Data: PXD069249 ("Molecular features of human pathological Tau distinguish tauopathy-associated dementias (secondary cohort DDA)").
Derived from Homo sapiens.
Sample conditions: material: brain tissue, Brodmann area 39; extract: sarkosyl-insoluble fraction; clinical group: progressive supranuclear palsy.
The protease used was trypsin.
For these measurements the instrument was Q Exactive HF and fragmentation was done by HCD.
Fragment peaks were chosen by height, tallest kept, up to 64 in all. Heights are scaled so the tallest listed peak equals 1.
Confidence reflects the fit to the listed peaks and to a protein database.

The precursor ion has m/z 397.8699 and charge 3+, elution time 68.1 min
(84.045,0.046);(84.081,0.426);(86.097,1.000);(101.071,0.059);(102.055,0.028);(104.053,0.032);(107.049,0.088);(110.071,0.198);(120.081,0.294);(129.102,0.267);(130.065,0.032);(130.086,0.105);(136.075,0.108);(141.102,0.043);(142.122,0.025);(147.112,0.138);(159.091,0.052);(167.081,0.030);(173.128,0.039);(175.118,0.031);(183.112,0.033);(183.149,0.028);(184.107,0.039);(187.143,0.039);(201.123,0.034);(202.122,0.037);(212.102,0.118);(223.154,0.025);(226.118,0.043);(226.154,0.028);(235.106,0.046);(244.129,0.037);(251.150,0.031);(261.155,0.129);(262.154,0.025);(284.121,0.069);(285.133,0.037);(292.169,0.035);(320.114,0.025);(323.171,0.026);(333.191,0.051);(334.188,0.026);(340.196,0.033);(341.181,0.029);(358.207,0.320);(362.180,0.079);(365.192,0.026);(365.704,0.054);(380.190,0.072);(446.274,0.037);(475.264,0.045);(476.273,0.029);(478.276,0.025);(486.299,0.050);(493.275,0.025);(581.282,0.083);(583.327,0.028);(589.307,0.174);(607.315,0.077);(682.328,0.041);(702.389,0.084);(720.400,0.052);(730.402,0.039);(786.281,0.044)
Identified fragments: 84.081 is imm K-NH3; 86.097 is imm L/I; 104.053 is imm M; 110.071 is imm H; 120.081 is imm F; 129.102 is y1-H2O; 130.086 is y1-NH3; 147.112 is y1; 159.091 is imm W; 292.169 is y4²⁺; 333.191 is y2; 365.704 is y5²⁺; 446.274 is y3; 682.328 is b6-CH4SO; 730.402 is y5
Matches:
#1 M(+15.99)NTVFHIWK (99%)
PTMs: oxidation on M1
Calculated mass: 1190.5907 Da
Precursor error: -2.3 ppm
Explained intensity: 51%
Bonds covered: 5 of 8
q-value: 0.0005
Species: Homo sapiens